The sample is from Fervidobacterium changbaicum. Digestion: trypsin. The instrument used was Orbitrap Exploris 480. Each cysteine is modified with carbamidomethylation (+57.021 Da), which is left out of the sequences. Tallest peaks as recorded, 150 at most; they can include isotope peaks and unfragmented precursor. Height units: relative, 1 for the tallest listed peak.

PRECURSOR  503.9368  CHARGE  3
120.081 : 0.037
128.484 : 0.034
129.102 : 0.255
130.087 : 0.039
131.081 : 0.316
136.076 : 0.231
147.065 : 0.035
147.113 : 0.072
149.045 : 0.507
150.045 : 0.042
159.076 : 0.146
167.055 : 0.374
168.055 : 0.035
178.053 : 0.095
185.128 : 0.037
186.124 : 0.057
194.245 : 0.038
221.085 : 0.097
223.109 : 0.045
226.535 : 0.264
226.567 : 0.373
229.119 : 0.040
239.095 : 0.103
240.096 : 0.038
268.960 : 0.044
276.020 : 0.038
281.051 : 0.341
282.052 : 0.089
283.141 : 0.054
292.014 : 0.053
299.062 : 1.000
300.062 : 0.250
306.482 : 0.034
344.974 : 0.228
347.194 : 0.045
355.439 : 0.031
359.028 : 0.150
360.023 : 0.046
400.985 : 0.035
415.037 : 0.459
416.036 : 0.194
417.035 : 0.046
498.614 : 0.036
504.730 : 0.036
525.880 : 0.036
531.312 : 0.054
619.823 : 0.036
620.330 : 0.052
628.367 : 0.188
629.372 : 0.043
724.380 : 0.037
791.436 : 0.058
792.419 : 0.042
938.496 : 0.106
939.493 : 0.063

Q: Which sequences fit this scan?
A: SAIDGKFYPALAEK 0.99

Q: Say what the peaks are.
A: 120.081 F immonium; 129.102 y1-H2O; 130.087 y1-NH3; 131.081 a2; 136.076 Y immonium; 147.113 y1; 159.076 b2; 347.194 y3; 531.312 y5; 619.823 y11^2+; 620.330 y11^2+ 13C; 628.367 y6; 629.372 y6 13C; 791.436 y7; 938.496 y8; 939.493 y8 13C